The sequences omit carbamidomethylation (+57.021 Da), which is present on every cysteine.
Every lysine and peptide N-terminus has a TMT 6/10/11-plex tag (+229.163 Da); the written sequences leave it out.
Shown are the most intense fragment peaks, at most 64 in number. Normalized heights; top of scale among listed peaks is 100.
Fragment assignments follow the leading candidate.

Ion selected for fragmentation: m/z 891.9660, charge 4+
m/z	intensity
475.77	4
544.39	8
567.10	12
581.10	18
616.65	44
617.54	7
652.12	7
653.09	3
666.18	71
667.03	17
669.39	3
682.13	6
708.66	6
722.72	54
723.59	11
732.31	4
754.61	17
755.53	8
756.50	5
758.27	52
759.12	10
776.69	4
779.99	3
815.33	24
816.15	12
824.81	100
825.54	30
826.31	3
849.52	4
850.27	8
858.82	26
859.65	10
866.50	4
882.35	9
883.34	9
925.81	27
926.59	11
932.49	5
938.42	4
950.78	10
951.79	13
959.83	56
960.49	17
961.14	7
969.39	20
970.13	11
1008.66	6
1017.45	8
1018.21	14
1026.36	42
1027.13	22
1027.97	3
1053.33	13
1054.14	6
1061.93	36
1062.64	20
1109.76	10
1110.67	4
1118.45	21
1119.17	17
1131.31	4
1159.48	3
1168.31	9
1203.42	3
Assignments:
544.39 y3
754.61 y5
682.13 y11^2
824.81 y14^2
882.35 y15^2
925.81 y16^2
969.39 y17^2
1026.36 y18^2
1061.93 y19^2
1118.45 y20^2
1203.42 y22^2
669.39 b3
475.77 b6^2
581.10 b8^2
616.65 b9^2
666.18 b10^2
722.72 b11^2
758.27 b12^2
959.83 b16^2
1062.64 y8-NH3
932.49 b6-H2O
755.53 y5 isotope
Call: FEYSHGPIAVLANSSDPSTGPESTHPLPAK (confidence 0.99)
Formula: C154[13C]8H248N38[15N]2O50
Calculated mass: 3563.8302 Da
Mass error: +1.3 ppm
Matched intensity: 60%
Backbone bonds with an ion: 14 of 29
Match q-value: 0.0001
Neutral mass: 3563.835 Da
Stretches of unproven order: F1-Y3, S4-G6, P7-I8, P17-T19, G20-H25, P26-L27, P28-K30

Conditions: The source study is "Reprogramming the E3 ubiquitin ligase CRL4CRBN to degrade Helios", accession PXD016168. Sample: Homo sapiens. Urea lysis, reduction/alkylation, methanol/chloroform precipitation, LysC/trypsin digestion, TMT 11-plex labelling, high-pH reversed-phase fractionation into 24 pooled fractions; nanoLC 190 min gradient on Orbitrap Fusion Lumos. Experimental condition: run type: fraction series; strain: Jurkat; material: cells; health: T-cell acute lymphoblastic leukemia cell line; time: 4 hours; tmt channels: vehicle (DMSO) x3, ALV1 1 µM, ALV2 1 µM; fraction: 17. The proteins underwent trypsin digestion. Precursors were fragmented using CID; instrument: Orbitrap Fusion Lumos. Low-resolution MS/MS; allow 0.5 m/z on fragment masses.